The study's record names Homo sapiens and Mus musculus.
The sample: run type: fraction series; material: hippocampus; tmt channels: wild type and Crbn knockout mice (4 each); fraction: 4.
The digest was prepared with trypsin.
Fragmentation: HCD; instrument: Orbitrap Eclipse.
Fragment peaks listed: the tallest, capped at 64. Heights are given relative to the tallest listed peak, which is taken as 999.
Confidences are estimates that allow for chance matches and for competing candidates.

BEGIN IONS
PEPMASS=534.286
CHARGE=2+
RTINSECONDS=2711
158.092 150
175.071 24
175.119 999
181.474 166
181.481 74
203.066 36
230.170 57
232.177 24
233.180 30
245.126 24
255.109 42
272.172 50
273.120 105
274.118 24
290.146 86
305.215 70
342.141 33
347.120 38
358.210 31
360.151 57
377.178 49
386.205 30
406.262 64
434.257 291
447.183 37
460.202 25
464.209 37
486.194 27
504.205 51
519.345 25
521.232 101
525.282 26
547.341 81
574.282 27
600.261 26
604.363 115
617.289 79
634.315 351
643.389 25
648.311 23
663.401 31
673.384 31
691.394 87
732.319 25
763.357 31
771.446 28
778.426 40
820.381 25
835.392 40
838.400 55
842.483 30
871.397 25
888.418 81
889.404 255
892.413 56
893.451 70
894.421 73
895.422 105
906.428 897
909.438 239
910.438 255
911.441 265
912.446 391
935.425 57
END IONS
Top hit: [TMTpro]-EIGSSDR [secure]
Mods: a TMTpro tag on the N-terminus
Chemical formula: C37[13C]7H75N11[15N]2O17
Theoretical neutral mass: 1066.5579 Da
Backbone bonds with an ion: 6 of 6
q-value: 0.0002
Organism: Mus musculus
Observed mass: 1066.557 Da
Residues whose order the peaks leave open: none
Labelled peaks:
| m/z | ion |
|---|---|
| 158.092 | y1-NH3 |
| 175.071 | int. SS |
| 175.119 | y1 |
| 203.066 | int. SD |
| 273.120 | y2-NH3 |
| 290.146 | y2 |
| 305.215 | tag ion |
| 347.120 | int. GSSD |
| 360.151 | y3-NH3 |
| 377.178 | y3 |
| 406.262 | a1 |
| 434.257 | b1 |
| 447.183 | y4-NH3 |
| 464.209 | y4 |
| 504.205 | y5-NH3 |
| 519.345 | a2 |
| 521.232 | y5 |
| 525.282 | prec-H2O 2+ |
| 547.341 | b2 |
| 604.363 | b3 |
| 617.289 | y6-NH3 |
| 634.315 | y6 |
| 663.401 | a4 |
| 673.384 | b4-H2O |
| 691.394 | b4 |
| 778.426 | b5 |
| 893.451 | b6 |